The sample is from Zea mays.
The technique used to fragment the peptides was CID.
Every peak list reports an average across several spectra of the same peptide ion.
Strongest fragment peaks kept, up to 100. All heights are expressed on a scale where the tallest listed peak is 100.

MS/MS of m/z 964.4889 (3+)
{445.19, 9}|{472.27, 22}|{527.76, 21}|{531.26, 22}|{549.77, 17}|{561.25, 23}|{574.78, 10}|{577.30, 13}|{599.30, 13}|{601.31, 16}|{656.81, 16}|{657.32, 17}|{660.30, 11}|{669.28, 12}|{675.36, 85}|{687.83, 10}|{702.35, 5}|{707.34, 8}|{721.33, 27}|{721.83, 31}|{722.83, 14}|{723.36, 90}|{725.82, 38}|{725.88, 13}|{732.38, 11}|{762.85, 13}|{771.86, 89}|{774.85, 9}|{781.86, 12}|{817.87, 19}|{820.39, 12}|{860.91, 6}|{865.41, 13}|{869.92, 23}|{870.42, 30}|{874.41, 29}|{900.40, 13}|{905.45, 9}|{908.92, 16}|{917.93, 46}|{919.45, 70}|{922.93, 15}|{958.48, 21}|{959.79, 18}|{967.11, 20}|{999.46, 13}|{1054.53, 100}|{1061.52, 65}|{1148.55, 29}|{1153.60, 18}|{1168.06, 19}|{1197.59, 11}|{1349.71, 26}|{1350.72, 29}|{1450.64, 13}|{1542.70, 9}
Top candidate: VDEGRDEVVVVDETPVVPEVQEPEVK, probability 99%
Modified residues: none | Intensity explained: 57% | Backbone bonds with an ion: 12 of 25 | Order not shown by the fragments: V1-V8, P18-Q21, P23-K26
Explained peaks: {"445.19": "VDET internal", "472.27": "y4", "527.76": "y9++", "549.77": "b10++", "577.30": "y10++", "599.30": "b11++", "601.31": "y5", "656.81": "b12++", "657.32": "b12++ 13C", "675.36": "y12++", "721.33": "b13++", "721.83": "b13++ 13C", "725.88": "y13++", "762.85": "b14-H2O++", "771.86": "b14++", "820.39": "b15++", "860.91": "b16-H2O++", "869.92": "b16++", "870.42": "b16++ 13C", "900.40": "b8", "919.45": "b17++", "958.48": "precursor-H2O+++", "999.46": "b9", "1054.53": "y9", "1153.60": "y10", "1197.59": "b11", "1349.71": "y12", "1350.72": "y12 13C", "1542.70": "b14"}